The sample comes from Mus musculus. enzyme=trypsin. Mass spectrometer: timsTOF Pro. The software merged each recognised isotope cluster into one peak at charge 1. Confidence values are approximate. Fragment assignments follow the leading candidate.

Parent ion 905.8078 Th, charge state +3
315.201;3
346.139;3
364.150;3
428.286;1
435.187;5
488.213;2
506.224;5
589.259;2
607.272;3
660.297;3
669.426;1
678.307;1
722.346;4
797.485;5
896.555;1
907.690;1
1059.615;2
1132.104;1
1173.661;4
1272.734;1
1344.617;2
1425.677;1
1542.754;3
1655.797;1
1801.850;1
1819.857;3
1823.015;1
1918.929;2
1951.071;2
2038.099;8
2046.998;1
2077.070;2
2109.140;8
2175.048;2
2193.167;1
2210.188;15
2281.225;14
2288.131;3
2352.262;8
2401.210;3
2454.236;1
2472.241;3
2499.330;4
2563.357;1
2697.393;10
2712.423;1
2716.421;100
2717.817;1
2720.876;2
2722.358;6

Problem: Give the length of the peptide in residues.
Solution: 25 residues long.

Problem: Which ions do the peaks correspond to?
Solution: y3 at 315.201 | b3-H2O at 346.139 | b3 at 364.150 | y4 at 428.286 | b4 at 435.187 | b5-H2O at 488.213 | b5 at 506.224 | b6-H2O at 589.259 | b6 at 607.272 | b7-H2O at 660.297 | y6 at 669.426 | b7 at 678.307 | b14²⁺ at 722.346 | y7 at 797.485 | y8 at 896.555 | y9 at 1059.615 | y21-H2O²⁺ at 1132.104 | y10 at 1173.661 | y11 at 1272.734 | b13 at 1344.617 | b14-H2O at 1425.677 | b15 at 1542.754 | b17-H2O at 1801.850 | b17 at 1819.857 | y16 at 1823.015 | b18 at 1918.929 | y17 at 1951.071 | y18 at 2038.099 | b19 at 2046.998 | y19 at 2109.140 | b20 at 2175.048 | y20-NH3 at 2193.167 | y20 at 2210.188 | y21 at 2281.225 | b21 at 2288.131 | y22 at 2352.262 | b22 at 2401.210 | b23-H2O at 2454.236 | b23 at 2472.241 | y23 at 2499.330

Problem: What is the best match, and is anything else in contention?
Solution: DTFAATASQLHSNVVNYVQQILAPK
Certainty: 99%

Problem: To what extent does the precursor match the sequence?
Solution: The calculated value is m/z 905.8082, and the resulting error is -0.4 ppm.

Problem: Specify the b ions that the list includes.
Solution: b3, b4, b5, b6, b7, b13, b14, b15, b17, b18, b19, b20, b21, b22 and b23.

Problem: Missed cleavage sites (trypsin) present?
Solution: None present.

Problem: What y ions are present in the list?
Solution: y3, y4, y6, y7, y8, y9, y10, y11, y16, y17, y18, y19, y20, y21, y22 and y23.